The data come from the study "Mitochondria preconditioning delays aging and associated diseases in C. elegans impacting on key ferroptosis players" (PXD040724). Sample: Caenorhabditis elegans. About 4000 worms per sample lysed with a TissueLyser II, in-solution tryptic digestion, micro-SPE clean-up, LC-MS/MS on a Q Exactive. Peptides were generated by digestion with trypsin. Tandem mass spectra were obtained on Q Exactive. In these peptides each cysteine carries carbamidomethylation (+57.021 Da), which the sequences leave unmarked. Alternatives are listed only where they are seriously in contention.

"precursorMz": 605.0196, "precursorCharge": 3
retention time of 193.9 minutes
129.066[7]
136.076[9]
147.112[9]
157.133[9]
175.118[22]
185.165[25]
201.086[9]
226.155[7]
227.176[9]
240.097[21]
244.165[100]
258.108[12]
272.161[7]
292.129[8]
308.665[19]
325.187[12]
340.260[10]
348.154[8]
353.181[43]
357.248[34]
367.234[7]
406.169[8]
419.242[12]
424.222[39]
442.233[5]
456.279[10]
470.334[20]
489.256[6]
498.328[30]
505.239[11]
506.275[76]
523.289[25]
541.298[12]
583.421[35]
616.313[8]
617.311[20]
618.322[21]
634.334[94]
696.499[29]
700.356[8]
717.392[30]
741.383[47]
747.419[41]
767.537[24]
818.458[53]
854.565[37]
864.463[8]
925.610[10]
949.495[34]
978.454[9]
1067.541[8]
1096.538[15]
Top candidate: EQLAVAEFASALLIIPK
Reliability: confident
Mods: none; Monoisotopic mass: 1812.0397 Da; Error: -1.5 ppm; Backbone bonds with an ion: 13 of 16; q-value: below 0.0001; Observed mass: 1812.037 Da; Residues whose order the peaks leave open: E1-Q2, L3-A4, A6-E7
Ions assigned: 147.11 [y1]; 244.17 [y2]; 357.25 [y3]; 470.33 [y4]; 583.42 [y5]; 696.50 [y6]; 767.54 [y7]; 854.57 [y8]; 925.61 [y9]; 258.11 [b2]; 442.23 [b4]; 541.30 [b5]; 741.38 [b7]; 226.16 [y2-H2O]; 240.10 [b2-H2O]; 353.18 [b3-H2O]; 424.22 [b4-H2O]; 523.29 [b5-H2O]; 201.09 [int AE]; 227.18 [int LL]; 272.16 [int SAL]; 340.26 [int LLI]; 348.15 [int AEF]
Probably co-isolated: LVYQNVFMAIQSMIR/3 at m/z 604.99, with 175.12 [y1]; 419.24 [y3]; 506.28 [y4]; 618.32 [b5]; 634.33 [y5]; 717.39 [b6]; 747.42 [y6]; 818.46 [y7]; 864.46 [b7]; 949.50 [y8]